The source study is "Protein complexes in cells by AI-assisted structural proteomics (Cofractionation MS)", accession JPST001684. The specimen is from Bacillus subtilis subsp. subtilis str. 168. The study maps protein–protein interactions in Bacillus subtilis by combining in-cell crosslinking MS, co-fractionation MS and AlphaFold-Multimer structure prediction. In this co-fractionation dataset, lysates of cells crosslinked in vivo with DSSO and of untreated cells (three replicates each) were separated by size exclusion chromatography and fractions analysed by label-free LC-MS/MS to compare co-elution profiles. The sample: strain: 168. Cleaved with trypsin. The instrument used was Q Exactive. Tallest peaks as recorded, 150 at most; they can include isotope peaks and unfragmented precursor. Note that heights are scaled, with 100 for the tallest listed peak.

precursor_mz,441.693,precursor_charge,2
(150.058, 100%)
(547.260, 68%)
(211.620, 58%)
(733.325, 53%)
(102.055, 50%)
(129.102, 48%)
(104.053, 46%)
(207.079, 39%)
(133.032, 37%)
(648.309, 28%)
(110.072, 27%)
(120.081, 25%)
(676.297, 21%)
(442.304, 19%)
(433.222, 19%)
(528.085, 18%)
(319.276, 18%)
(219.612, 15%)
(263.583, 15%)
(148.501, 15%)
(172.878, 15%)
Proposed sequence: RFENEGM [high]
Modified residues: none
Theoretical neutral mass: 881.3702 Da
Intensity explained: 61%
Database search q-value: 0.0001
Order taken from the database: R1-E3
Fragment assignments: 150.058 y1+, 207.079 y2+, 433.222 b3+, 547.260 b4+, 676.297 b5+, 733.325 b6+, 648.309 a5+, 102.055 immonium E, 104.053 immonium M, 120.081 immonium F